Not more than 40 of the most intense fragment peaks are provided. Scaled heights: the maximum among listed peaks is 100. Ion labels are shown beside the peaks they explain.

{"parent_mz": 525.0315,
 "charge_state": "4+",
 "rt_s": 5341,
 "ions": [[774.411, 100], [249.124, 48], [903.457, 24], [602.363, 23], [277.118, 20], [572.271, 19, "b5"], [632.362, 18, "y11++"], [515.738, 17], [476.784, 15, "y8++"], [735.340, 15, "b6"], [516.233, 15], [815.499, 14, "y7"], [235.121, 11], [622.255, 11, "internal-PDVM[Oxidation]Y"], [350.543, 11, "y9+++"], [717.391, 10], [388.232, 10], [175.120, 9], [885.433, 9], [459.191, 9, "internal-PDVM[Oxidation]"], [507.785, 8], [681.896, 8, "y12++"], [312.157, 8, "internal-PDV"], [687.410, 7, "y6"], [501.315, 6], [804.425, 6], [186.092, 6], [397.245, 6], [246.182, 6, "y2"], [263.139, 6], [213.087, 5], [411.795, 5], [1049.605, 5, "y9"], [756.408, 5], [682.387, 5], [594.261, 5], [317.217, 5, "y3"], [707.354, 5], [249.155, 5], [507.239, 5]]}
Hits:
#1 IPDVM[Oxidation]YVVDPHKEQIAVK, probability 0.99
Bond coverage: 9 of 17 | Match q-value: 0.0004 | Protein: Small ribosomal subunit protein uS2 (rpsB, Q04HW3) | Taxon: Streptococcus pneumoniae | Order taken from the database: I1-M5, V8-D9, E13-I15, V17-K18
Probably co-isolated: FEGDTLVNR/2 at m/z 525.76, with y1 175.120 | b2 277.118 | y3 388.232 | y4 501.315 | y5 602.363 | y6 717.391 | y7 774.411 | y8 903.457

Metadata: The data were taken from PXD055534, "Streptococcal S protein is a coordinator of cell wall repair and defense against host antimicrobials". The sample analysed here came from Streptococcus pneumoniae D39. Experimental condition: strain: D39; material: cell lysate; medium: C+Y medium; time: exponential phase (OD600 0.2); extract: GFP-Trap pull-down. Protease used: trypsin. The spectra were recorded on Orbitrap Exploris 480.